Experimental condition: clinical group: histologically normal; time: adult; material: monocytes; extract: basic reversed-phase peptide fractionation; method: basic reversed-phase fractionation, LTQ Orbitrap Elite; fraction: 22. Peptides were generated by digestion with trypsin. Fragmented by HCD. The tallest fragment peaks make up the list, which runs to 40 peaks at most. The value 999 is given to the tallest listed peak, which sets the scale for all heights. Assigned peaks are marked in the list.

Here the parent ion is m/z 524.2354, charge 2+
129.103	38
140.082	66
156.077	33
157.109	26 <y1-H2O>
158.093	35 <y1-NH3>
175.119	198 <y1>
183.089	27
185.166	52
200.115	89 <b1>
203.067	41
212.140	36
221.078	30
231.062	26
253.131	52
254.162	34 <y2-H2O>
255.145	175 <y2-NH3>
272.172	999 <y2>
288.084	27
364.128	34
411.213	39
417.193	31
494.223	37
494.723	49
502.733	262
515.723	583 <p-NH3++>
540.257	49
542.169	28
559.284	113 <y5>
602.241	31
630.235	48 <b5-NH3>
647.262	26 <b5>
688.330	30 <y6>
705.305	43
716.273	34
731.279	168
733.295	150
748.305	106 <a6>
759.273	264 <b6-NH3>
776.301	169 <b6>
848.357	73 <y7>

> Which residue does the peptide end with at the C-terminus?
Arginine, written R.

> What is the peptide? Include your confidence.
[Carbamyl]-RC[Carbamidomethyl]ESAEPR
Confidence: very high, 99%

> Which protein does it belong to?
Pre-mRNA-processing factor 6 (PRPF6, O94906), residues 900 to 907.

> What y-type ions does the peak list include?
y1, y2, y5, y6 and y7.

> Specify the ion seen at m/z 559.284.
The peak at m/z 559.284 comes from y5, that is, the last 5 residues (SAEPR), charge 1+.